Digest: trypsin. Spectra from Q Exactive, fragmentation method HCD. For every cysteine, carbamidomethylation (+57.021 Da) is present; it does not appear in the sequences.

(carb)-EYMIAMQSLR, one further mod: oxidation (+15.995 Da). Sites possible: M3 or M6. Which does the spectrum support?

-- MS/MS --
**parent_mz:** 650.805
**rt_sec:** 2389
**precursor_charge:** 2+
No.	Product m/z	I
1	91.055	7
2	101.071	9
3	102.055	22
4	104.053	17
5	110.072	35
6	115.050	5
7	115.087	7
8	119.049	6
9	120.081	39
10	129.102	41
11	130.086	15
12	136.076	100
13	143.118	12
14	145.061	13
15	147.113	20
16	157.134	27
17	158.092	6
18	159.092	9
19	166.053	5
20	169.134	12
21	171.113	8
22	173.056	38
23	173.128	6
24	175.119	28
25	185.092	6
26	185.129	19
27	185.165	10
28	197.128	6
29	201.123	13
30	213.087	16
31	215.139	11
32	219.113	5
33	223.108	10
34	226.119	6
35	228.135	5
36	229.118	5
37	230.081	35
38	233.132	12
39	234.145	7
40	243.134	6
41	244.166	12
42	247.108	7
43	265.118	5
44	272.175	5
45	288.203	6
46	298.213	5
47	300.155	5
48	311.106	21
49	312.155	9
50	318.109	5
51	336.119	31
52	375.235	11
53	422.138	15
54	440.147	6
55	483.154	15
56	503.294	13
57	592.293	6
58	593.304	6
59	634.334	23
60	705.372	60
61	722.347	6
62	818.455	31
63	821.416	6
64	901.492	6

M3, not M6, is consistent with y5 at 634.334, y6 at 705.372 and y7 at 818.455. The site turns out to be M3: (carb)-EYM(ox)IAMQSLR.

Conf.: strong
Assigned peaks:
m/z 136.076: imm(Y)
m/z 705.372: y6
m/z 173.056: b1
m/z 336.119: b2
m/z 818.455: y7
m/z 175.119: y1
m/z 157.134: internal-IA-28
m/z 634.334: y5
m/z 102.055: imm(E)
m/z 311.106: internal-YM(ox)
m/z 185.129: internal-IA
m/z 104.053: imm(M)
m/z 483.154: b3
m/z 201.123: internal-SL
m/z 145.061: a1
m/z 503.294: y4
m/z 375.235: y3
m/z 101.071: imm(Q)
m/z 158.092: y1-17
m/z 173.128: internal-SL-28
m/z 901.492: y8-64
m/z 288.203: y2
m/z 318.109: b2-18